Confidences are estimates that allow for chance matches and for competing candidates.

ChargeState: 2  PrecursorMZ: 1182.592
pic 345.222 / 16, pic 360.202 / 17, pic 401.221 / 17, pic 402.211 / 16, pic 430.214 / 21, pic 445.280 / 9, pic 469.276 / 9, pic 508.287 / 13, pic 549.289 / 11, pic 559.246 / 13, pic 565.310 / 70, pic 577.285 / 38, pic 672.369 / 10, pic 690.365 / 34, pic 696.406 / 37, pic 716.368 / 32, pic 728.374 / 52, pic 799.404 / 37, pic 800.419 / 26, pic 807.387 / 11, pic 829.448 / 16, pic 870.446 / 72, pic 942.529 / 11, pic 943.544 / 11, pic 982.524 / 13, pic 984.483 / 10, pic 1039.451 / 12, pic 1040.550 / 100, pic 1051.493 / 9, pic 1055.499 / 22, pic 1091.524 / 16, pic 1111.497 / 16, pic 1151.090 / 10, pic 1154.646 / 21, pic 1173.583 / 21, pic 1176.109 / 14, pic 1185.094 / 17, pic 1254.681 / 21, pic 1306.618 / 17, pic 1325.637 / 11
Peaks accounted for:
y3 +GIR: 345.222
y4 +Y: 508.287
y5 +G: 565.310
y6 +Y: 728.374
y7 +A: 799.404
y8 +A: 870.446
y10 +GL: 1040.550
y12 +TL: 1254.681
b4: 430.214
b5 +F: 577.285
b6 +L: 690.365
b9 +DSM(ox): 1039.451
b12-H2O: 1306.618
precursor-H2O^2: 1173.583
Possible identities: {"LAAC(pam)FLDSM(ox)ATLGLAAYGYGIR": "99%"}
Modified residues: propionamide on C4 and oxidation on M9
Chemical formula: C106H166N26O31S2
Calculated monoisotopic mass: 2363.1654 Da
Matched intensity: 57%
Cleavages seen: 12 of 21
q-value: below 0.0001
Measured neutral mass: 2363.169 Da

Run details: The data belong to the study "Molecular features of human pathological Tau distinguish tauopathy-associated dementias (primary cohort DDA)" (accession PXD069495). The specimen is from Homo sapiens. Conditions of this sample: material: cerebral cortex; clinical group: chronic traumatic encephalopathy; extract: sarkosyl-insoluble fraction. Digestion of the proteins employed trypsin. These spectra were measured on timsTOF Pro.